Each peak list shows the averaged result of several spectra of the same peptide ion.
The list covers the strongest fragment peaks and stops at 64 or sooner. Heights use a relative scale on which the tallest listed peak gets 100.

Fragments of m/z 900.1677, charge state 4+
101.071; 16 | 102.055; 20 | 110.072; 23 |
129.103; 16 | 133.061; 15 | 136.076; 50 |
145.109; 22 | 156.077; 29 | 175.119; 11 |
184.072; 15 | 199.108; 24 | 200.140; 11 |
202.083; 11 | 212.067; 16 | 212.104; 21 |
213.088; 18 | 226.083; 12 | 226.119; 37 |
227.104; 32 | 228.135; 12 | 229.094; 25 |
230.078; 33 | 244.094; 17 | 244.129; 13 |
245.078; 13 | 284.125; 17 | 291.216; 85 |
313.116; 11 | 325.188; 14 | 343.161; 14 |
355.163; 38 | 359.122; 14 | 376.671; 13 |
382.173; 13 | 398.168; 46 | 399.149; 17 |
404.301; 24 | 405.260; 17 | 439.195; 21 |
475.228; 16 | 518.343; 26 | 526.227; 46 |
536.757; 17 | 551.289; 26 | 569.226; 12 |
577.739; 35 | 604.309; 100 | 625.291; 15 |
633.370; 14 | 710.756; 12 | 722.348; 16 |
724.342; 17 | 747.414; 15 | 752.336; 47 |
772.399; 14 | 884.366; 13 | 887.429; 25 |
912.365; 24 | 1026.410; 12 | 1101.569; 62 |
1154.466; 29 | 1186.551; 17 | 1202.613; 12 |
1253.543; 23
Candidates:
- (itraq4)-TNDNYC(cam)NQVIDNTNDEVIETPEQNDNIK(itraq4)	99%
Mods: an iTRAQ 4-plex tag on the N-terminus, carbamidomethylation on C6 and an iTRAQ 4-plex tag on K28; Formula: C142[13C]6H233N41[15N]2O59S; Monoisotopic mass: 3596.6416 Da; Residues whose order the peaks leave open: T1-D3, N4-Y5, I10-E19, P21-Q23
Fragment assignments:
  291.216 y1
  404.301 y2
  518.343 y3
  633.370 y4
  747.414 y5
  1101.569 y8
  551.289 y8++
  1202.613 y9
  475.228 b3
  752.336 b5
  912.365 b6
  1026.410 b7
  1154.466 b8
  1253.543 b9
  724.342 a5
  884.366 a6
  343.161 int IDN
  355.163 int PEQ
  359.122 int NDE
  101.071 imm. Q
  102.055 imm. E
  136.076 imm. Y
  145.109 cleaved tag

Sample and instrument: The sample analysed here came from Plasmodium falciparum. MS/MS fragmentation: HCD.